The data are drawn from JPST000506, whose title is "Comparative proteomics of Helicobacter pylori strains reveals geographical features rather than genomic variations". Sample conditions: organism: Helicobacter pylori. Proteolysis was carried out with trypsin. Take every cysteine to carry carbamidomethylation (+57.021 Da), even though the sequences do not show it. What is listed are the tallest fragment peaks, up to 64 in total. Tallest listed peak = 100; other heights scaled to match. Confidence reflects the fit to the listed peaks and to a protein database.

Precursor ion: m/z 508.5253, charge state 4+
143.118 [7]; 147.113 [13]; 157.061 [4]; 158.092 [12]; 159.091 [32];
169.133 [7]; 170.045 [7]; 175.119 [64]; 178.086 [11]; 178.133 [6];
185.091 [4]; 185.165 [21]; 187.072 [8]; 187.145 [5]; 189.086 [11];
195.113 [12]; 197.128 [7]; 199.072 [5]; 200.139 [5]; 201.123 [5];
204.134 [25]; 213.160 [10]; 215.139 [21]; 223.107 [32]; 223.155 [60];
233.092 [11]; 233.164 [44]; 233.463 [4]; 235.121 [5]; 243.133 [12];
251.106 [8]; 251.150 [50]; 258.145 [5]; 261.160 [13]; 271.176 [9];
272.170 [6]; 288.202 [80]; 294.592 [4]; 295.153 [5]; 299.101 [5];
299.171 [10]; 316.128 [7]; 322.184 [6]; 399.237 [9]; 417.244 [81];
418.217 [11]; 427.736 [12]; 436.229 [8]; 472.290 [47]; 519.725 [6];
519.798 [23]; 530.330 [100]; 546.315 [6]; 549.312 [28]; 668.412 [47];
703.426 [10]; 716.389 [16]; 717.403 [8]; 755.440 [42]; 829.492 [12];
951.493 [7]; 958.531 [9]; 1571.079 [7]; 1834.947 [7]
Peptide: HIANIPHAIAYNGEIEIR (prob. 0.99)
Formula: C91H143N27O26
Theoretical neutral mass: 2030.0698 Da
Precursor mass error: +1.1 ppm
Matched intensity: 53%
Cleavages seen: 11 of 17
Organism: Helicobacter pylori
Precursor neutral mass: 2030.072 Da
Stretches of unproven order: H1-I2, P6-A8, I9-A10, Y11-N12, G13-E14
Fragment annotation:
  158.092 y1-NH3
  175.119 y1
  187.072 int. GE
  215.139 int. EI-CO
  223.155 a2
  235.121 int. PH
  243.133 int. EI
  251.150 b2
  271.176 y2-NH3
  288.202 y2
  299.171 int. IAN
  322.184 b3
  399.237 y3-H2O
  417.244 y3
  418.217 b4-H2O
  427.736 b8++
  436.229 b4
  519.798 b10++
  530.330 y4
  549.312 b5
  716.389 y6